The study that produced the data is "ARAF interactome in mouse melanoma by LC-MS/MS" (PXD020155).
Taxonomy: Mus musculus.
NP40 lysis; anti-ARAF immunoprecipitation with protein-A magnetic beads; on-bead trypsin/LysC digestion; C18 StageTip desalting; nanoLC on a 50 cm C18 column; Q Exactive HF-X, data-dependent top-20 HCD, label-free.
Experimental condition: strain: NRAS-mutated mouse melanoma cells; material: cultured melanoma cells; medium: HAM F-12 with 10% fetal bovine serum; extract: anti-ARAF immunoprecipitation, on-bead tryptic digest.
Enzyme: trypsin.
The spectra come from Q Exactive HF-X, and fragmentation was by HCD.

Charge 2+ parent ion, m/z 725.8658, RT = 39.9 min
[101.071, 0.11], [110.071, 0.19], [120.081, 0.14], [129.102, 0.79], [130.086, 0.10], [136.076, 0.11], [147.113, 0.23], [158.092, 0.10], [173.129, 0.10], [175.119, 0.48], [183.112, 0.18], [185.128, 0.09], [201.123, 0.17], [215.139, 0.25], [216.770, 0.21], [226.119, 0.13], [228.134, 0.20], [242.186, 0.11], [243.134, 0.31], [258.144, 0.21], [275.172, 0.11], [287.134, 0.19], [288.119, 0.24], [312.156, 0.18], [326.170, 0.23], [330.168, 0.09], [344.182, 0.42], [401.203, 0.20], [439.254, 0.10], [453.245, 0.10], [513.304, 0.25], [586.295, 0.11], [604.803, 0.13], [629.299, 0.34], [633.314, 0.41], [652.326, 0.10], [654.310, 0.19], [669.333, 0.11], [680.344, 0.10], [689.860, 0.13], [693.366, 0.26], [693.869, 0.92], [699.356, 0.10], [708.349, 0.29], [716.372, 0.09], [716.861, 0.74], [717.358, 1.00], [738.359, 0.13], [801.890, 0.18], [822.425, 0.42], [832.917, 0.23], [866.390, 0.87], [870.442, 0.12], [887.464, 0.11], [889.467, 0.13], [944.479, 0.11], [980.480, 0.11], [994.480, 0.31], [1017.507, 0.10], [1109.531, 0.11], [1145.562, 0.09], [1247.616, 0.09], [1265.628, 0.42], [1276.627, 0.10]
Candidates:
1. QATRGDGLAFQMR (very strong, 99%)
Mods: none | Elemental formula: C60H99N21O19S | Calculated monoisotopic mass: 1449.7147 Da | Precursor error: +1.6 ppm | Share of listed intensity explained: 28% | Protein: ADP-ribosylation factor-like protein 6-interacting protein 4 (Arl6ip4, Q9JM93) | Measured neutral mass: 1449.717 Da | Stretches of unproven order: Q1-R4, G5-D6, G7-L8
Interpreted peaks:
- y1, 175.119
- y5, 652.326
- y7, 822.425
- y9, 994.480
- b6, 629.299
- b9, 870.442
- b10, 1017.507
- b11, 1145.562
- b12, 1276.627
- y1-NH3, 158.092
- a1, 101.071
- prec-H2O^2, 716.861
- prec-NH3^2, 717.358
- imm F, 120.081
Likely co-fragmented peptide: LSEALGSAALPSHSSAISQHSK [z=3] - y1 147.113, b2 201.123, b3 330.168, b4 401.203, y5 586.295, y9 944.479, y12 1265.628